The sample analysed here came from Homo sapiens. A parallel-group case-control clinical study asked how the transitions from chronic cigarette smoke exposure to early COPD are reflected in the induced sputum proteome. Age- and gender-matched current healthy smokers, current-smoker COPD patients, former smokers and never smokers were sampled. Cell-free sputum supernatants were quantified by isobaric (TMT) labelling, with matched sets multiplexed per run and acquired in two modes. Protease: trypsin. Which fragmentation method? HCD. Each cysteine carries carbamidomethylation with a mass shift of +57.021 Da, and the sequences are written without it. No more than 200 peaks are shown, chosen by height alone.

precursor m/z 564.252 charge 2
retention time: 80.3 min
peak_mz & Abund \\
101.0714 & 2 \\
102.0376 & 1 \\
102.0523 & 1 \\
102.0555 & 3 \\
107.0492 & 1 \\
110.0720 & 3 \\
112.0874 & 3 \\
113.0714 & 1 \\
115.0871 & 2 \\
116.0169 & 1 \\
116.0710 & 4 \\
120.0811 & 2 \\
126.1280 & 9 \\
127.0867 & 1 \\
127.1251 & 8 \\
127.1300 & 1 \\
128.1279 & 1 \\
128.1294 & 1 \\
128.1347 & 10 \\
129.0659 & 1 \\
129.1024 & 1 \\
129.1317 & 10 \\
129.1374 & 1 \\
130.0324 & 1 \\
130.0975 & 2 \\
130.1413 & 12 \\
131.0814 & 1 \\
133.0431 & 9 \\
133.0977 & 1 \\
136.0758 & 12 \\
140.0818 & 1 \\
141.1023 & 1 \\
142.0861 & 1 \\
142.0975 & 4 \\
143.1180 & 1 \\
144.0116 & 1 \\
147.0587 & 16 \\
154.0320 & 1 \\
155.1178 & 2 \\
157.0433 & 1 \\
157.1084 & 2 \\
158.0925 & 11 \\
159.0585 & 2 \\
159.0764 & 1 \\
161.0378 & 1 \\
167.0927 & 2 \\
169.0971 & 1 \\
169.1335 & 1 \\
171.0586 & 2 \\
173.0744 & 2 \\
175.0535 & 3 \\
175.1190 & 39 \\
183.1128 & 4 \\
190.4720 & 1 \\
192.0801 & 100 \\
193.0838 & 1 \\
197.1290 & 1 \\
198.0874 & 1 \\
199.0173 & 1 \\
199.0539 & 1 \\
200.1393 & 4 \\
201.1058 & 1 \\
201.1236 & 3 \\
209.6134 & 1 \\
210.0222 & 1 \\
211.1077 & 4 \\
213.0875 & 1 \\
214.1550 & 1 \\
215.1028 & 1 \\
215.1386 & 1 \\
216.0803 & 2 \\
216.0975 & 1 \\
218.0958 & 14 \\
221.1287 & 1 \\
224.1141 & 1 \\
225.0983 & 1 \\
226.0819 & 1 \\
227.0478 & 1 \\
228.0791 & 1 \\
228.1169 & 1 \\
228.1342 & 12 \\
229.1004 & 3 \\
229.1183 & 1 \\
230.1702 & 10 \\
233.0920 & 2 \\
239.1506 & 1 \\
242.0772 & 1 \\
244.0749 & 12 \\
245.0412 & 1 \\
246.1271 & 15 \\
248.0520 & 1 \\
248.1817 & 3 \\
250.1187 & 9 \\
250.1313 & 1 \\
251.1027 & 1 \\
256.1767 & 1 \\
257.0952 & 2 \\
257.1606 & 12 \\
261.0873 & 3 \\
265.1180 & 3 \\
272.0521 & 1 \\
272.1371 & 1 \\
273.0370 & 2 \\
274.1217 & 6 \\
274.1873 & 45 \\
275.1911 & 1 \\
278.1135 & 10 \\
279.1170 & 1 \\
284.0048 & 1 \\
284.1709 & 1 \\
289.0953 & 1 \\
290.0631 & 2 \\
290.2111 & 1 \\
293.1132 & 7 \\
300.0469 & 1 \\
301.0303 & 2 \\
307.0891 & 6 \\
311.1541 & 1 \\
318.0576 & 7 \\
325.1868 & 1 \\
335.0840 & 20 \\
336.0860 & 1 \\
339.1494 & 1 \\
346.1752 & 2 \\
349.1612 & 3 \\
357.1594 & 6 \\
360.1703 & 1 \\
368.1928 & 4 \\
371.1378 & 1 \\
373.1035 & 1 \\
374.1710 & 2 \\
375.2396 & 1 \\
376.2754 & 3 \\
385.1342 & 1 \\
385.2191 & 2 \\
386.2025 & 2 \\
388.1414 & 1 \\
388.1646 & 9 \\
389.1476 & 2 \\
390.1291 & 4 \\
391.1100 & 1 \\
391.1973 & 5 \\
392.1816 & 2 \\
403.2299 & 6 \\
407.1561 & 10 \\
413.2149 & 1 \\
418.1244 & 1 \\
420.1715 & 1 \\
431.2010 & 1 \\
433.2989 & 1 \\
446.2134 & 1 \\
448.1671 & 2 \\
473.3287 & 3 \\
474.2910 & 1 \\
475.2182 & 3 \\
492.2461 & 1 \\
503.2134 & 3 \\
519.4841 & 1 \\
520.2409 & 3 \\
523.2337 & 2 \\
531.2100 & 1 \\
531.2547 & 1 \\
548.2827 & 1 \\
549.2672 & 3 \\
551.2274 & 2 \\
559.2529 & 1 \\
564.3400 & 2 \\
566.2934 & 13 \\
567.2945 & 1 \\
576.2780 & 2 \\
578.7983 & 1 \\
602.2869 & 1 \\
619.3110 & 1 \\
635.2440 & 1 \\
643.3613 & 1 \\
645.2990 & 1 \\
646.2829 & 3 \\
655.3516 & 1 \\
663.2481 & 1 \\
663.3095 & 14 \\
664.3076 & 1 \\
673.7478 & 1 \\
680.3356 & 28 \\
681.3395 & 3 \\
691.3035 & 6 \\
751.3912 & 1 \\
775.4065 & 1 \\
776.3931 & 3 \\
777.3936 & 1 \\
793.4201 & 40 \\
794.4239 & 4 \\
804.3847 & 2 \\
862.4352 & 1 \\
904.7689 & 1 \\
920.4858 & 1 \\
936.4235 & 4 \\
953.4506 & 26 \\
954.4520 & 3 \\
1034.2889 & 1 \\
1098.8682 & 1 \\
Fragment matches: 175.1190: y1+ +R | 274.1873: y2+ +V | 403.2299: y3+ +E | 566.2934: y4+ +Y | 680.3356: y5+ +N | 793.4201: y6+ +L | 953.4506: y7+ +C | 175.0535: b1+ +(carb)-M | 335.0840: b2+ +C | 448.1671: b3+ +L | 157.1084: y1-H2O+ | 158.0925: y1-NH3+ | 256.1767: y2-H2O+ | 257.1606: y2-NH3+ | 385.2191: y3-H2O+ | 386.2025: y3-NH3+ | 548.2827: y4-H2O+ | 549.2672: y4-NH3+ | 663.3095: y5-NH3+ | 775.4065: y6-H2O+ | 776.3931: y6-NH3+ | 936.4235: y7-NH3+ | 147.0587: a1+ | 307.0891: a2+ | 420.1715: a3+ | 200.1393: int(LN-CO) | 201.1236: int(EV-CO) | 211.1077: int(EV-H2O) | 228.1342: int(LN) | 229.1183: int(EV) | 246.1271: int(CL-CO) | 250.1187: int(NY-CO) | 265.1180: int(YE-CO) | 274.1217: int(CL) | 278.1135: int(NY) | 293.1132: int(YE) | 374.1710: int(YEV-H2O) | 388.1646: int(CLN) | 389.1476: int(NYE-H2O) | 391.1973: int(LNY) | 392.1816: int(YEV) | 407.1561: int(NYE) | 520.2409: int(LNYE) | 551.2274: int(CLNY) | 102.0555: E immonium | 112.0874: R-NH3 immonium | 133.0431: C(cam) immonium | 136.0758: Y immonium | 275.1911: y2+ isotope | 279.1170: int(NY) isotope | 336.0860: b2+ isotope | 567.2945: y4+ isotope | 664.3076: y5-NH3+ isotope | 681.3395: y5+ isotope | 777.3936: y6-NH3+ isotope | 794.4239: y6+ isotope | 954.4520: y7+ isotope
Proposed sequence: (carb)-MCLNYEVR
Confidence in the match: 99%
Chemical formula: C46H74N14O15S2; Calculated monoisotopic mass: 1126.4900 Da; Intensity explained: 56%; Backbone bonds with an ion: 7 of 7; Precursor neutral mass: 1126.489 Da